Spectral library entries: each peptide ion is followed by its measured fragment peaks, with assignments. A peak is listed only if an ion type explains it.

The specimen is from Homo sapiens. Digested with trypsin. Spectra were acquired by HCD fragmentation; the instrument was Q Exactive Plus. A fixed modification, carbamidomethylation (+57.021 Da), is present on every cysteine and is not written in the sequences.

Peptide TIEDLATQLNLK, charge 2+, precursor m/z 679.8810
101.071 | 8 "immonium Q",
102.055 | 8 "immonium E",
129.102 | 15 "y1-18",
130.086 | 7 "y1-17",
147.113 | 16 "y1",
187.144 | 100 "a2",
197.128 | 4 "b2-18",
215.139 | 25 "b2",
260.197 | 6 "y2",
283.141 | 2 "int. ATQ-18",
301.151 | 2 "int. ATQ",
340.152 | 2 "int. IED-18",
344.182 | 2 "b3",
357.212 | 3 "y3-17",
358.162 | 5 "int. IED",
374.240 | 10 "y3",
441.199 | 3 "b4-18",
459.209 | 5 "b4",
487.324 | 10 "y4",
615.384 | 5 "y5",
716.430 | 14 "y6",
769.455 | 2 "y7-18",
787.467 | 16 "y7",
900.558 | 7 "y8",
997.568 | 2 "y9-18",
998.551 | 2 "y9-17",
1015.577 | 7 "y9",
1126.606 | 4 "y10-18",
1144.620 | 16 "y10"
ID confidence: 99%

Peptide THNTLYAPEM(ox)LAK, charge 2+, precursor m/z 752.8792
110.072 | 15 "immonium H",
129.102 | 18 "y1-18",
130.087 | 9 "y1-17",
136.076 | 8 "immonium Y",
147.113 | 14 "y1",
200.139 | 3 "y2-18",
211.119 | 9 "a2",
216.098 | 4 "int. NT",
218.150 | 11 "y2",
221.105 | 5 "b2-18",
227.102 | 5 "int. PE",
239.114 | 100 "b2",
252.110 | 7 "int. HN",
331.234 | 5 "y3",
335.146 | 5 "b3-18",
353.156 | 20 "b3",
374.138 | 15 "int. PEM(ox)",
414.272 | 7 "y4-64",
436.194 | 9 "b4-18",
445.175 | 3 "int. APEM(ox)",
454.204 | 14 "b4",
478.274 | 5 "y4",
487.222 | 6 "int. PEM(ox)L",
492.246 | 2 "int. NTLY",
539.294 | 3 "a5",
549.279 | 8 "b5-18",
558.259 | 6 "int. PEM(ox)LA",
567.288 | 7 "b5",
640.367 | 30 "y6-64",
686.352 | 4 "y6-18",
702.353 | 4 "y12(2+)",
704.365 | 28 "y6",
711.408 | 13 "y7-64",
730.356 | 8 "b6",
775.402 | 13 "y7",
783.378 | 4 "b7-18",
784.369 | 4 "b7-17",
801.389 | 12 "b7",
874.468 | 15 "y8-64",
938.466 | 15 "y8",
987.553 | 7 "y9-64",
1027.489 | 2 "b9",
1051.552 | 6 "y9",
1088.600 | 9 "y10-64",
1152.595 | 6 "y10",
1202.643 | 15 "y11-64",
1249.620 | 2 "y11-17",
1266.643 | 10 "y11"
ID confidence: 99%

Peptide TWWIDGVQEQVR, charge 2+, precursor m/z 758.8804
101.071 | 6 "immonium Q",
102.055 | 6 "immonium E",
158.093 | 3 "y1-17",
159.092 | 64 "immonium W",
175.119 | 26 "y1",
200.141 | 4 "int. VQ-28",
201.124 | 6 "int. ID-28",
228.134 | 3 "int. VQ",
229.118 | 3 "int. ID",
257.160 | 3 "y2-17",
260.139 | 72 "a2",
270.123 | 4 "b2-18",
272.176 | 29 "int. WI-28",
274.187 | 5 "y2",
286.140 | 4 "int. IDG",
288.134 | 100 "b2",
300.171 | 5 "int. WI",
373.166 | 4 "int. WW",
402.247 | 10 "y3",
415.197 | 5 "int. WID",
474.214 | 17 "b3",
531.290 | 10 "y4",
641.333 | 3 "y5-18",
642.318 | 4 "y5-17",
659.347 | 22 "y5",
815.436 | 77 "y7",
913.441 | 5 "y8-17",
930.464 | 86 "y8",
1043.548 | 59 "y9",
1229.628 | 56 "y10"
ID confidence: 99%